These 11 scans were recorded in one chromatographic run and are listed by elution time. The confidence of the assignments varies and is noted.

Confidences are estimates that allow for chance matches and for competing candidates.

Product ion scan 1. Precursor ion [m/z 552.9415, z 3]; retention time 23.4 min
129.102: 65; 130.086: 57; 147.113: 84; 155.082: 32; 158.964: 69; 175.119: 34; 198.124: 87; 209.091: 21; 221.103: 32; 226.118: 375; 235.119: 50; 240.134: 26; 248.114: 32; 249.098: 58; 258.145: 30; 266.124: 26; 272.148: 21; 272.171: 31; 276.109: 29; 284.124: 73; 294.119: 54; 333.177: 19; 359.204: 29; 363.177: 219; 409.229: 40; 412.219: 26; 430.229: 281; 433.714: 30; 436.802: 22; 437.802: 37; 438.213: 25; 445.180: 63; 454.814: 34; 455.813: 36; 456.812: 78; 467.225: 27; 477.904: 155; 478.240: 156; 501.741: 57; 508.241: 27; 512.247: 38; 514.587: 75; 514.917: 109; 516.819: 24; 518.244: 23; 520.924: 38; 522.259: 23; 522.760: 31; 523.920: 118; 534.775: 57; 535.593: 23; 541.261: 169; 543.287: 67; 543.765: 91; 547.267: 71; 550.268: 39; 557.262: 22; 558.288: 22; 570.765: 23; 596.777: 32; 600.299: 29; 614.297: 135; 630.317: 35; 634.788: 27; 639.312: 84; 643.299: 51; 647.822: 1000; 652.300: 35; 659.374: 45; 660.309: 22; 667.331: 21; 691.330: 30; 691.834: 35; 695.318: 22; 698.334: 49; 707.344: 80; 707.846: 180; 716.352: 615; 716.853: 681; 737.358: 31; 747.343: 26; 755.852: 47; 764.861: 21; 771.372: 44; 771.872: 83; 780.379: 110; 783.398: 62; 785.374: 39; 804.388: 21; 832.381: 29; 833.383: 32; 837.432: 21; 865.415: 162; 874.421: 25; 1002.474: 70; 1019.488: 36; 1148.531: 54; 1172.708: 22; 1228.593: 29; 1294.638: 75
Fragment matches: 147.113: y1, 333.177: y3, 430.229: y4, 558.288: y5, 783.398: y7, 534.775: y9++, 1294.638: y11, 647.822: y11++, 716.352: y12++, 477.904: y12+++, 780.379: y13++, 226.118: b2, 363.177: b3, 874.421: b7, 550.268: b9++, 614.297: b10++, 691.330: b12++, 755.852: b13++, 129.102: y1-H2O, 130.086: y1-NH3, 258.145: y2-H2O, 412.219: y4-H2O, 541.261: y5-NH3, 639.312: y11-NH3++, 707.344: y12-H2O++, 771.372: y13-H2O++, 771.872: y13-NH3++, 209.091: b2-NH3, 747.343: b13-NH3++, 198.124: a2, 547.267: precursor-NH3+++, 155.082: int. PG, 235.119: int. HP, 266.124: int. QH, 284.124: int. PGE, 512.247: int. PERE, 737.358: int. PEREPQ, 478.240: y12+++ iso1, 691.834: b12++ iso1, 716.853: y12++ iso1
Putative peptide: PQHPEREPQQPGEK
Posterior probability: 99%
Other possibilities: -

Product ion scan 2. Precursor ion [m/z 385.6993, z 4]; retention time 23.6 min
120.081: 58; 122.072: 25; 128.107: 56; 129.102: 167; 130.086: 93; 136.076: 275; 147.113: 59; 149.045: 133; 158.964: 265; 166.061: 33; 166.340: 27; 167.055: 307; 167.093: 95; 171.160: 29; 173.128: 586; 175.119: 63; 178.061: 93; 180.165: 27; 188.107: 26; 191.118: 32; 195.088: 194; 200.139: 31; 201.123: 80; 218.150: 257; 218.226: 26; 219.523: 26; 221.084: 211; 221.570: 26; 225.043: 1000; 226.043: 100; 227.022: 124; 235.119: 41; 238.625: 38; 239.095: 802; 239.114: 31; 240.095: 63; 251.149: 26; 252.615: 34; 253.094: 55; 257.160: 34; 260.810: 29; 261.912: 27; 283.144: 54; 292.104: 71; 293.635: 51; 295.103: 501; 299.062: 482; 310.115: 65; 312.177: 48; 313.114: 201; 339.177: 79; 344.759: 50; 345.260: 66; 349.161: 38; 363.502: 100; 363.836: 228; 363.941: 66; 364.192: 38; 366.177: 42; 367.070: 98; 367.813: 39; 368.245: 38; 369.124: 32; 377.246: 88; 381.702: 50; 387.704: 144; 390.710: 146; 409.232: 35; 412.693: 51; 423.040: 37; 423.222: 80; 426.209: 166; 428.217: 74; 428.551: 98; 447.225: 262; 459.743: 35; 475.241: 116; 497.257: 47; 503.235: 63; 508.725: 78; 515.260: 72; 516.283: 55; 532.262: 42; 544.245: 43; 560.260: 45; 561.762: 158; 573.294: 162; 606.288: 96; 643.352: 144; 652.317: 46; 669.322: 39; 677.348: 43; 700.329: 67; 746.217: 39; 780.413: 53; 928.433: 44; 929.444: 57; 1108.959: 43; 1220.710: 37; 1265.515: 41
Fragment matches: 147.113: y1, 218.150: y2, 167.093: y3++, 643.352: y6, 780.413: y7, 390.710: y7++, 260.810: y7+++, 573.294: y10++, 428.217: y11+++, 447.225: y12+++, 363.941: y13++++, 201.123: b2, 129.102: y1-H2O, 130.086: y1-NH3, 200.139: y2-H2O, 381.702: y7-H2O++, 173.128: a2, 364.192: y13++++ iso1, 428.551: y11+++ iso1
Putative peptide: SLGHDIHHPRGDAK
Posterior probability: 99%
Other possibilities: -

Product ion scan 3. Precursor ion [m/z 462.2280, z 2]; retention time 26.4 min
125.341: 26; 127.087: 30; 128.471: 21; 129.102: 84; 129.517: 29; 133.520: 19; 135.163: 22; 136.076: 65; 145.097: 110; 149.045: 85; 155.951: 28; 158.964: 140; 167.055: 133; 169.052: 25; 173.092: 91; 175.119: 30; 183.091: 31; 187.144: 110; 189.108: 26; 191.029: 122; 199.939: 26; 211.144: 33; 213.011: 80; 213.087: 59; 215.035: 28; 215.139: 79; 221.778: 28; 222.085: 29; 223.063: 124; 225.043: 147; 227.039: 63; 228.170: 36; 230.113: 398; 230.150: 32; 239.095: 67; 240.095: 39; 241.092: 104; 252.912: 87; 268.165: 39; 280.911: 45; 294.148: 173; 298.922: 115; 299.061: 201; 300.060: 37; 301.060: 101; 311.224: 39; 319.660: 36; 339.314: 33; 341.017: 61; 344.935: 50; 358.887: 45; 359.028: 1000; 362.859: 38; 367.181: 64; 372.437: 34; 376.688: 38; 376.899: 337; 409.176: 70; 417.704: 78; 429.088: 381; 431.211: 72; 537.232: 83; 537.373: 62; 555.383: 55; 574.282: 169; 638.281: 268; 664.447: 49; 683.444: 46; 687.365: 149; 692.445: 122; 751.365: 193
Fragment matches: 294.148: y2, 409.176: y3, 537.232: y4, 638.281: y5, 751.365: y6, 173.092: b2, 129.102: y1-H2O, 230.150: y2-CH4SO, 574.282: y5-CH4SO, 687.365: y6-CH4SO, 367.181: y6-H2O++, 417.704: y7-H2O++, 268.165: b3-H2O, 145.097: a2
Putative peptide: ATLTQDM[+15.9949]K
Posterior probability: 99%
Other possibilities: -

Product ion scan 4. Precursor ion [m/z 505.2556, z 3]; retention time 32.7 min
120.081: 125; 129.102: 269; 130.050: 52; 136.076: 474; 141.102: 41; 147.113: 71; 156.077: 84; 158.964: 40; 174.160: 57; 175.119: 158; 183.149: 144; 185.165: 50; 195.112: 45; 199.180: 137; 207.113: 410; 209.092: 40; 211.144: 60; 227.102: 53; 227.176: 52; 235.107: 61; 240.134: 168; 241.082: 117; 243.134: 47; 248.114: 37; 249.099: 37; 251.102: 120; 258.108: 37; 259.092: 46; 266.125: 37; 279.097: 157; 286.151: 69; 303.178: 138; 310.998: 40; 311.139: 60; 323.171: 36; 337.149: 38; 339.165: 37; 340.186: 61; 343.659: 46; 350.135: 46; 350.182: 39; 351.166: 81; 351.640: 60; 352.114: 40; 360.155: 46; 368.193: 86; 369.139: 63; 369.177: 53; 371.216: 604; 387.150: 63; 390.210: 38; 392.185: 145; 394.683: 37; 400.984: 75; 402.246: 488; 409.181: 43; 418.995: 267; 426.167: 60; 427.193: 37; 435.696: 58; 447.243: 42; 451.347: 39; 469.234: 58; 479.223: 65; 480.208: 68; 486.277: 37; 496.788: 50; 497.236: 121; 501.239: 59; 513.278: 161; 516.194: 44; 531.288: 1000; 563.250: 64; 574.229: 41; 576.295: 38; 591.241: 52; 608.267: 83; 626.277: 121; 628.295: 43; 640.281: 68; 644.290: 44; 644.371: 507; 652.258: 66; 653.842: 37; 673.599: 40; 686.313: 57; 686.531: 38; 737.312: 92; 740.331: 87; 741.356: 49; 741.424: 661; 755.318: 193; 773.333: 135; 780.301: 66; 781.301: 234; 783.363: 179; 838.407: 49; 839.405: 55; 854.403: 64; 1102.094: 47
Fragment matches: 175.119: y1, 303.178: y2, 402.246: y3, 531.288: y4, 644.371: y5, 741.424: y6, 371.216: y6++, 644.290: b5, 773.333: b6, 435.696: b7++, 286.151: y2-NH3, 513.278: y4-H2O, 240.134: b2-H2O, 368.193: b3-H2O, 369.177: b3-NH3, 497.236: b4-H2O, 626.277: b5-H2O, 755.318: b6-H2O, 183.149: int. PL-CO, 209.092: int. EP-H2O, 211.144: int. PL, 227.102: int. EP, 241.082: int. EE-H2O, 243.134: int. LE, 258.108: int. QE, 259.092: int. EE, 340.186: int. EPL, 369.139: int. QEE-H2O, 387.150: int. QEE, 516.194: int. QEEE
Putative peptide: Q[+0.9840]KQEEEPLEVQR
Posterior probability: 85%
Other possibilities: QKQ[+0.9840]EEEPLEVQR - 10%

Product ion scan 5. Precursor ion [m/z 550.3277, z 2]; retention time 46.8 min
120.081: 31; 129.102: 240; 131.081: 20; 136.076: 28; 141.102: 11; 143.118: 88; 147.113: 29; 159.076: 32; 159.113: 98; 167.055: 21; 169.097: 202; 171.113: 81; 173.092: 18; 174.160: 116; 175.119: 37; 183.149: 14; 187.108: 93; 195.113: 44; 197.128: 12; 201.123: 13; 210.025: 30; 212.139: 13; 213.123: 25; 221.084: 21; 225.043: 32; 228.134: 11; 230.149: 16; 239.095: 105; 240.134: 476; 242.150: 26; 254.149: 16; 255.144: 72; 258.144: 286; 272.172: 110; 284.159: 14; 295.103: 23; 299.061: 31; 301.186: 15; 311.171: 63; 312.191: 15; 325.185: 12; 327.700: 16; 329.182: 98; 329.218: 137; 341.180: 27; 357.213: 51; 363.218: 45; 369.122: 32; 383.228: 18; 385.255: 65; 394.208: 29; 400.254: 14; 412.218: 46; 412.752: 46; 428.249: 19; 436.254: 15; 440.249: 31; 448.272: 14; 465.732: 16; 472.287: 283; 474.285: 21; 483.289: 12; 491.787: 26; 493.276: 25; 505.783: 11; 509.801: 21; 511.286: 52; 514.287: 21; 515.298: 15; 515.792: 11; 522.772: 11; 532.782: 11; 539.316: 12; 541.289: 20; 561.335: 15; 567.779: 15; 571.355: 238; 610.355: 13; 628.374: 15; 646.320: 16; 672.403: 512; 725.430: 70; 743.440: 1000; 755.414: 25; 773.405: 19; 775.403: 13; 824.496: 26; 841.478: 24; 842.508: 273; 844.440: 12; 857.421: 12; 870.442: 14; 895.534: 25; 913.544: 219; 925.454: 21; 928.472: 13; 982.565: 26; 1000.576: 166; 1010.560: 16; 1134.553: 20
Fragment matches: 472.287: y4, 571.355: y5, 672.403: y6, 743.440: y7, 171.113: b2, 357.213: b4, 428.249: b5, 327.700: y6-H2O++, 363.218: y7-H2O++, 511.286: b6-H2O, 610.355: b7-H2O, 143.118: a2, 329.218: a4, 400.254: a5, 240.134: int. VSA-H2O, 258.144: int. VSA
Putative peptide: IGVSATVPIRS
Posterior probability: 50%
Other possibilities: IGVASTVPIRS - 25%; something unlisted - 25%

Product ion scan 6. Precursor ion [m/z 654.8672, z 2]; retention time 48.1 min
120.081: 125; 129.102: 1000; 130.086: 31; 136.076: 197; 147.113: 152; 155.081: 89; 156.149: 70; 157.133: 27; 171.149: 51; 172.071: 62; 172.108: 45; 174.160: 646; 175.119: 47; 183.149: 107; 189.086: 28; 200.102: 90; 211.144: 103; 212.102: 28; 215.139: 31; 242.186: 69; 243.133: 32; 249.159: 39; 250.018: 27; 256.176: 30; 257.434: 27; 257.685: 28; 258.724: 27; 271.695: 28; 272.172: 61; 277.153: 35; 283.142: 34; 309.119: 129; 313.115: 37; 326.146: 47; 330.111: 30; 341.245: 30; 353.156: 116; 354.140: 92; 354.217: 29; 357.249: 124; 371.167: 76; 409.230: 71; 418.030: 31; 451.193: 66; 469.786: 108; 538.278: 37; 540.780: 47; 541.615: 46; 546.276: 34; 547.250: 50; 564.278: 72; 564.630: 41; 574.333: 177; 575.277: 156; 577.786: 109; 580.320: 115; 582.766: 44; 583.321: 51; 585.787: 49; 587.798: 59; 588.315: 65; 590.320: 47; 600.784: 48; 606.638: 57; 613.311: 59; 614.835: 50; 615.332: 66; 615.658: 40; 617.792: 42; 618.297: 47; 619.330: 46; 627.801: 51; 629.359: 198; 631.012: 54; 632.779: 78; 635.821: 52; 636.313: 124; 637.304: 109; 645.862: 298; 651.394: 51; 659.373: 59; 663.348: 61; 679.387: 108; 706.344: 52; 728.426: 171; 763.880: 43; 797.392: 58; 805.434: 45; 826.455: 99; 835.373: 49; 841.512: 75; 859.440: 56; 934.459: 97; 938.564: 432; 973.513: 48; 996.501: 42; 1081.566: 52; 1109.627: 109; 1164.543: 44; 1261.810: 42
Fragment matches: 147.113: y1, 357.249: y3, 629.359: y6, 728.426: y7, 841.512: y8, 938.564: y9, 469.786: y9++, 1109.627: y11, 200.102: b2, 371.167: b4, 129.102: y1-H2O, 130.086: y1-NH3, 242.186: y2-H2O, 353.156: b4-H2O, 354.140: b4-NH3, 451.193: b5-NH3, 564.278: b6-NH3, 663.348: b7-NH3, 172.108: a2, 645.862: precursor-H2O++, 283.142: int. ANP
Putative peptide: QAGNPLVSANPLK
Posterior probability: 99%
Other possibilities: -

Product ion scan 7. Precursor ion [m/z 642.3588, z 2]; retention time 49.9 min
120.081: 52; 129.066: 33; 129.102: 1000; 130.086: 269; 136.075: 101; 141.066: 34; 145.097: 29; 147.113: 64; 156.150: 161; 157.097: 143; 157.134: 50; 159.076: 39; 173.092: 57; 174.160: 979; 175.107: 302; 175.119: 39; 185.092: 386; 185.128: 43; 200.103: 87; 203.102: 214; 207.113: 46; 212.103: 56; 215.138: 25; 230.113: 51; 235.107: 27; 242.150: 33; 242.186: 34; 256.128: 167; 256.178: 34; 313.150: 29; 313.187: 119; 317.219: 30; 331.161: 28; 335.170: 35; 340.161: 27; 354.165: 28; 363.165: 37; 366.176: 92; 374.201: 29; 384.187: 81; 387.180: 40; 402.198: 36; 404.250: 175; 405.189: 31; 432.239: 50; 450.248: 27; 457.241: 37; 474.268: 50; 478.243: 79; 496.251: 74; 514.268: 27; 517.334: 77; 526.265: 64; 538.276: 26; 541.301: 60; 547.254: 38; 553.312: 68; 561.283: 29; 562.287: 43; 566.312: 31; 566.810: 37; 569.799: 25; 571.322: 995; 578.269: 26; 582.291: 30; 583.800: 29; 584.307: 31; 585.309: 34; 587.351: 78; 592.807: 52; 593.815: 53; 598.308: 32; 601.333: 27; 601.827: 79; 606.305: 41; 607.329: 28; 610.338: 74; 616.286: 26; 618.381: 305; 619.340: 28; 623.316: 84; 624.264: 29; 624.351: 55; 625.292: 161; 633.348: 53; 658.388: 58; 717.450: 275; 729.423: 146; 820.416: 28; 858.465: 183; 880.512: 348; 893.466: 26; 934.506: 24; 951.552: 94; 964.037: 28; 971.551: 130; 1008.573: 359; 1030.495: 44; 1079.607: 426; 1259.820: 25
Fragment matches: 147.113: y1, 317.219: y3, 404.250: y4, 517.334: y5, 618.381: y6, 717.450: y7, 880.512: y8, 951.552: y9, 1008.573: y10, 1079.607: y11, 203.102: b2, 331.161: b4, 402.198: b5, 129.102: y1-H2O, 130.086: y1-NH3, 242.186: y2-H2O, 185.092: b2-H2O, 256.128: b3-H2O, 313.150: b4-H2O, 384.187: b5-H2O, 547.254: b6-H2O, 175.107: a2, 374.201: a5, 200.103: int. AGA, 212.103: int. TAG-H2O, 230.113: int. TAG, 363.165: int. AGAY, 136.075: imm. Y
Putative peptide: TTAGAYVTISGLK via the M+2 peak
Posterior probability: 99%
Other possibilities: -

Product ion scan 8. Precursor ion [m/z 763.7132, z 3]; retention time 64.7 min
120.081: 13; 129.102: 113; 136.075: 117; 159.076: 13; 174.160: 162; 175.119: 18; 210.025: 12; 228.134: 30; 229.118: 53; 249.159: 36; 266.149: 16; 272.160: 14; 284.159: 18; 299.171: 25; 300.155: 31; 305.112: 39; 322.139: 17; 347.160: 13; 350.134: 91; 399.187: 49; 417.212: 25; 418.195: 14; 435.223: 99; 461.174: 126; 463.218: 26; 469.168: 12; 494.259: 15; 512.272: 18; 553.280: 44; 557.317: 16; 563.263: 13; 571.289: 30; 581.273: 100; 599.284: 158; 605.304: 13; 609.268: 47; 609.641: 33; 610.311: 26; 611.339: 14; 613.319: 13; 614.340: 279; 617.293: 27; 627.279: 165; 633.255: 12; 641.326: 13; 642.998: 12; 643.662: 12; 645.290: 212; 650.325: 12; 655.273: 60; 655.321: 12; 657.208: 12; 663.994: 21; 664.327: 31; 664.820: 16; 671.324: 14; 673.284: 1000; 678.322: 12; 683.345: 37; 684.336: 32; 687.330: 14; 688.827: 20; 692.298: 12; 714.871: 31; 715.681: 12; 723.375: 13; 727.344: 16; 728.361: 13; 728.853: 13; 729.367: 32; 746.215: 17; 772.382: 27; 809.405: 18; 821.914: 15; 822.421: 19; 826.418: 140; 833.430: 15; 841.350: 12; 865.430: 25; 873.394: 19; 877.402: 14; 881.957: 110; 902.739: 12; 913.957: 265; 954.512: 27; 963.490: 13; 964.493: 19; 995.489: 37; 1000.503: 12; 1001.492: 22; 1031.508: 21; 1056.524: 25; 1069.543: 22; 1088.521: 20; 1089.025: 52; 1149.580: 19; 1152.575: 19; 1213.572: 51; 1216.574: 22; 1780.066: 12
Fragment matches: 175.119: y1, 557.317: y4, 614.340: y5, 729.367: y6, 826.418: y7, 954.512: y8, 1069.543: y9, 1216.574: y10, 714.871: y12++, 772.382: y13++, 821.914: y14++, 865.430: y15++, 913.957: y16++, 995.489: y17++, 663.994: y17+++, 1088.521: y19++, 229.118: b2, 300.155: b3, 463.218: b4, 1152.575: y10-CH4SO, 833.430: y15-CH4SO++, 881.957: y16-CH4SO++, 963.490: y17-CH4SO++, 728.361: b7-H2O, 1056.524: b10-NH3, 272.160: a3, 435.223: a4, 266.149: int. PSV-H2O, 284.159: int. PSV, 350.134: int. N[+0.9840]AY, 399.187: int. PSVD, 512.272: int. PSVDL, 611.339: int. PSVDLV, 136.075: imm. Y, 664.327: y17+++ iso1, 822.421: y14++ iso1
Putative peptide: IN[+0.9840]AYPSVDLVM[+15.9949]DKPN[+0.9840]GPVWR
Posterior probability: 98%
Other possibilities: -

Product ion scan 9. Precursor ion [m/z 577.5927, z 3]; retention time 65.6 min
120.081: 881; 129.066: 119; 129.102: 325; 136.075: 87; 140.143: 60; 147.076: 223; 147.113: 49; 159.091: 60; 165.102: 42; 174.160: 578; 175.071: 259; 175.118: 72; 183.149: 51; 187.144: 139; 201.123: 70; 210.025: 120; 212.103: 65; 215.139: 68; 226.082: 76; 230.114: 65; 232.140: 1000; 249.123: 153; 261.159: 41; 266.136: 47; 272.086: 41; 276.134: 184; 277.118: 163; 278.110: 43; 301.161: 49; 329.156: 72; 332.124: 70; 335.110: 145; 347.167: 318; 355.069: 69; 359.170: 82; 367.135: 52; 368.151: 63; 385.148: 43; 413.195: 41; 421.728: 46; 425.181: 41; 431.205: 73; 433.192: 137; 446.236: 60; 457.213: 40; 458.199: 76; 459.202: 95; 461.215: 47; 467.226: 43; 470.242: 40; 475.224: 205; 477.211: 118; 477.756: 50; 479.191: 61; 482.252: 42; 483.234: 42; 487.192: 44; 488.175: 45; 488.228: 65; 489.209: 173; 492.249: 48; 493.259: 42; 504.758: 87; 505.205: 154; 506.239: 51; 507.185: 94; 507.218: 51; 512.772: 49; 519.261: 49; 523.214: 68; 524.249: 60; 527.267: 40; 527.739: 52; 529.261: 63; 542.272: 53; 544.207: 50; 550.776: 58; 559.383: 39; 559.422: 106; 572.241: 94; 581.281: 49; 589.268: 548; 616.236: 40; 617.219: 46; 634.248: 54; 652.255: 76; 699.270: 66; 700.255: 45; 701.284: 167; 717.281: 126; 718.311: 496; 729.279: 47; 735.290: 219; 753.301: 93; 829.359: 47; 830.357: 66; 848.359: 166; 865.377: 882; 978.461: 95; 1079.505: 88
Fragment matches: 175.118: y1, 232.140: y2, 347.167: y3, 475.224: y4, 589.268: y5, 718.311: y6, 865.377: y7, 433.192: y7++, 978.461: y8, 1079.505: y9, 175.071: b2, 523.214: b5, 652.255: b6, 753.301: b7, 329.156: y3-H2O, 457.213: y4-H2O, 458.199: y4-NH3, 572.241: y5-NH3, 701.284: y6-NH3, 848.359: y7-NH3, 272.086: b3-NH3, 505.205: b5-H2O, 634.248: b6-H2O, 735.290: b7-H2O, 147.076: a2, 187.144: int. TL-CO, 215.139: int. TL, 249.123: int. FQ[+0.9840]-CO, 261.159: int. LF, 277.118: int. FQ[+0.9840], 120.081: imm. F
Putative peptide: SSNSFQ[+0.9840]TLFENQN[+0.9840]GR
Posterior probability: 90%
Other possibilities: SSN[+0.9840]SFQTLFENQN[+0.9840]GR - 5%

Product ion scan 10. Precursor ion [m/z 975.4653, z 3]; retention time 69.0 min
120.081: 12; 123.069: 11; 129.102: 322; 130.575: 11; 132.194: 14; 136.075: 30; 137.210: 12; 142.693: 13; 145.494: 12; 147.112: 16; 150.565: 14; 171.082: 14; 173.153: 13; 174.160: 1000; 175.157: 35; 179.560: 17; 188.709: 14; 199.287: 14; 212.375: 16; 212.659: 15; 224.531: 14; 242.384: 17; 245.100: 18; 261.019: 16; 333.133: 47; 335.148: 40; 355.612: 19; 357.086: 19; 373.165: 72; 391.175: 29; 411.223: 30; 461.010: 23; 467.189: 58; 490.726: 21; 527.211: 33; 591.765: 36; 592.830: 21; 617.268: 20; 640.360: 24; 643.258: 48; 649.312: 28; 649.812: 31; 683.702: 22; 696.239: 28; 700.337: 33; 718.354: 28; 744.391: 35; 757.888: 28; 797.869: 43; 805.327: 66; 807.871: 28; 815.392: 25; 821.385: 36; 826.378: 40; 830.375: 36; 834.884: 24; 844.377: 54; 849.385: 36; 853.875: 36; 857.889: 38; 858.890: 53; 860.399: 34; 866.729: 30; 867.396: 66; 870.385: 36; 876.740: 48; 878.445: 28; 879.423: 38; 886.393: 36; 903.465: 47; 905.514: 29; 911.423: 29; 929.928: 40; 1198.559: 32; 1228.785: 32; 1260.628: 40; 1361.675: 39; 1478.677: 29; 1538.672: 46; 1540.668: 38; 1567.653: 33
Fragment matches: 147.112: y1, 411.223: y3, 744.391: y6, 1260.628: y11, 1361.675: y12, 649.312: b12++, 860.399: b16++, 129.102: y1-H2O, 120.081: imm. F, 136.075: imm. Y, 649.812: b12++ iso1
Putative peptide: DGIDHSVVFNNVTYTGAQLM[+15.9949]YGIYTK via the M+2 peak
Posterior probability: 25%
Other possibilities: DGIDHSVVFN[+0.9840]NVTYTGAQLM[+15.9949]YGIYTK via the M+1 peak - 25%; DGIDHSVVFNN[+0.9840]VTYTGAQLM[+15.9949]YGIYTK via the M+1 peak - 20%; something unlisted - 30%

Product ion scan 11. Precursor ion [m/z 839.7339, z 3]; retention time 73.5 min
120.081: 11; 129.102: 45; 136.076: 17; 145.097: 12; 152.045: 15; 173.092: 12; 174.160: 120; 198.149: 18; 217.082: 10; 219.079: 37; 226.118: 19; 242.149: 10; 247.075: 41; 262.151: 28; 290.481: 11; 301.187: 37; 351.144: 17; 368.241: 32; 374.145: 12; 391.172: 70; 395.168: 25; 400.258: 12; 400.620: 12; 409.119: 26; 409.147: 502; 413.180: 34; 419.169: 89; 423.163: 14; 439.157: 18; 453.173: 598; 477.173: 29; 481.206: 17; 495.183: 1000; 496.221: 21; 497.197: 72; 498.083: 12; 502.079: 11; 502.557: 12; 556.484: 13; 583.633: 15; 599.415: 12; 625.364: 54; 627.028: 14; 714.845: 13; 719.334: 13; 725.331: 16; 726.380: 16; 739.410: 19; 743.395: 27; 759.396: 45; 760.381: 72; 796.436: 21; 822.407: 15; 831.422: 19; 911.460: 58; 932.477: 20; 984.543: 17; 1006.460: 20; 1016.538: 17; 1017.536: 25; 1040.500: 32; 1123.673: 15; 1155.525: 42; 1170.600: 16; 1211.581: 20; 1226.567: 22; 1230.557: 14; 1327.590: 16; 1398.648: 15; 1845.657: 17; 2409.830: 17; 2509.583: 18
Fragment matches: 301.187: y3, 400.258: y4, 625.364: y6, 739.410: y7, 796.436: y8, 911.460: y9, 1040.500: y10, 1155.525: y11, 1226.567: y12, 1327.590: y13, 1398.648: y14, 247.075: b2, 1006.460: b9, 129.102: y1-H2O, 219.079: a2, 136.076: imm. Y
Putative peptide: DMIGAQLNYLATADEN[+0.9840]GNPQVGPK
Posterior probability: 90%
Other possibilities: -

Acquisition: Digested with trypsin. For these measurements the instrument was Q Exactive HF.